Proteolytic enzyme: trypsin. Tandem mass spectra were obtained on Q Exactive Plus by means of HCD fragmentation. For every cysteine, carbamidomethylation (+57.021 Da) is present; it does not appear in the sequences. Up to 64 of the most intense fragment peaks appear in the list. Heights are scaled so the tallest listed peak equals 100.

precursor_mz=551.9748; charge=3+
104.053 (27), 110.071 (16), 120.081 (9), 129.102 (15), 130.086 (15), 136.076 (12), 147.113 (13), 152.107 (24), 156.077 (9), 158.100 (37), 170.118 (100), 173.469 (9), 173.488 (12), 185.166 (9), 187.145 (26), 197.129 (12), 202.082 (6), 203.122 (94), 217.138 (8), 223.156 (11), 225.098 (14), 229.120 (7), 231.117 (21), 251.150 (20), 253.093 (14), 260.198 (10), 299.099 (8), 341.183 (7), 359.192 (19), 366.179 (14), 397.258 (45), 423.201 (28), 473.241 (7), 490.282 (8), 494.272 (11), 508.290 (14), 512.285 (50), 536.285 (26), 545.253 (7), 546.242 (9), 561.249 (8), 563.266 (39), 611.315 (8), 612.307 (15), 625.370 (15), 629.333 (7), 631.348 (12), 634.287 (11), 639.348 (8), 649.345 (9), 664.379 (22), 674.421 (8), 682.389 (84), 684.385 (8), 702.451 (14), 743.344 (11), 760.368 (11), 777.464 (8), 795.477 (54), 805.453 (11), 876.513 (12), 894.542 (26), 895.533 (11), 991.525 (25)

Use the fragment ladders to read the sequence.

Precursor m/z 551.9748, charge 3+, neutral mass 1652.903 Da.

y-ion series, C-terminus onward, starting at 19.018 (water plus a proton):
y1 147.113: +128.095 = K
y2 260.198: +113.085 = L/I
y3 397.258: +137.060 = H
y4 512.285: +115.027 = D
y5 625.370: +113.085 = L/I
y6 682.389: +57.019 = G
y7 795.477: +113.088 = L/I
y8 894.542: +99.065 = V
End of the y ladder to MH+: 759.37 = residues not identified by this step

The b series goes from the N-terminus, and its starting value is a proton (1.007):
b2 231.117: +230.110 = perhaps E + T, or M + V (order unknown)
b ion 546.242: +315.125 = perhaps E + W (order unknown)
b ion 760.368: +214.126 = perhaps L/I + T (order unknown)

From these steps alone: <gap 230.110><gap 315.125><gap 214.126>VLGLDHLK. L stands for leucine or isoleucine, which have the same mass.

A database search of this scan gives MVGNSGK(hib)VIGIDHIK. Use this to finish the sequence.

MV weighs 230.109, for the gap of 230.110.
GNSG weighs 315.118, for the gap of 315.125.
K(hib) weighs 214.132, for the gap of 214.126.
The whole peptide comes to 1652.892 Da, against 1652.903 measured.

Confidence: strong
Marked peaks:
* 203.122 = a2
* 682.389 = y6
* 795.477 = y7
* 512.285 = y4
* 397.258 = y3
* 423.201 = int. GIDH
* 104.053 = imm(M)
* 894.542 = y8
* 664.379 = y6-H2O
* 231.117 = b2
* 251.150 = int. HI
* 359.192 = int. SGK(hib)
* 110.071 = imm(H)
* 130.086 = y1-NH3
* 129.102 = y1-H2O
* 625.370 = y5
* 225.098 = int. DH-CO
* 508.290 = y14 3+
* 253.093 = int. DH
* 366.179 = int. IDH
* 147.113 = y1
* 743.344 = b7-NH3
* 760.368 = b7
* 494.272 = y4-H2O
* 223.156 = int. HI-CO
* 260.198 = y2
* 546.242 = b6
* 777.464 = y7-H2O
* 341.183 = int. SGK(hib)-H2O
* 629.333 = b12 2+
* 229.120 = int. ID
* 202.082 = int. NS